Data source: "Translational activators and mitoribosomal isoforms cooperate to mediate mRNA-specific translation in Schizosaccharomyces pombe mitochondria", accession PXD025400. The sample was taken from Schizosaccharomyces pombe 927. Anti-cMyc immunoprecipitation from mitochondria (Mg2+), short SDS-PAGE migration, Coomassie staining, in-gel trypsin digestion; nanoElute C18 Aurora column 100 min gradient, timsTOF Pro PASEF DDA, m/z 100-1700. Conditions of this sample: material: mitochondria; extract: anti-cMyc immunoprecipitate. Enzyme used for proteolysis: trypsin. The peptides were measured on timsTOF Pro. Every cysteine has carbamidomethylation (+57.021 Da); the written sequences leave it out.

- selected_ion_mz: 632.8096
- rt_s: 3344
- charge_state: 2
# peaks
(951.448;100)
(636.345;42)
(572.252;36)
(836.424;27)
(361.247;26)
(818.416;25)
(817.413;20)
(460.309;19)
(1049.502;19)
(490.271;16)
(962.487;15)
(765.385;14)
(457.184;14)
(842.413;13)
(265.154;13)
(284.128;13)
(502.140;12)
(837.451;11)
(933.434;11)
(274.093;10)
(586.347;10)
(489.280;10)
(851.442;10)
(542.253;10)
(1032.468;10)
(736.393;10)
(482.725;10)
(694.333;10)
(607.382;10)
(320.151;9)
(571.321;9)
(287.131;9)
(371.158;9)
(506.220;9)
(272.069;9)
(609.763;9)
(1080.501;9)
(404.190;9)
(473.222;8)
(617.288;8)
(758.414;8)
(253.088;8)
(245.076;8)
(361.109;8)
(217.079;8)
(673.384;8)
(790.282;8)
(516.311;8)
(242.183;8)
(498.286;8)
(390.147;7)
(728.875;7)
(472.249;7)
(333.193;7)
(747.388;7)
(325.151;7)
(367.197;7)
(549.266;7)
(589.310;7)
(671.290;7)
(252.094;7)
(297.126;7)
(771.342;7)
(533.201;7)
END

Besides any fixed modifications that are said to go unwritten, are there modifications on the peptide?
No modifications to list.

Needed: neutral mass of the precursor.
In daltons, 1263.605, from (m/z − 1.00728) × 2.

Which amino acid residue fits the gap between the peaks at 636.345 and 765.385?
Measured gap 129.040 versus residue mass 129.043: a match to glutamate (E).

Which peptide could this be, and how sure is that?
  AIEDAEFSVQR (near certain, 99%)

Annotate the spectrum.
472.25 (y4-NH3) | 489.28 (y4) | 636.35 (y5) | 765.39 (y6) | 818.42 (y7-H2O) | 836.42 (y7) | 933.43 (y8-H2O) | 951.45 (y8) | 1080.50 (y9)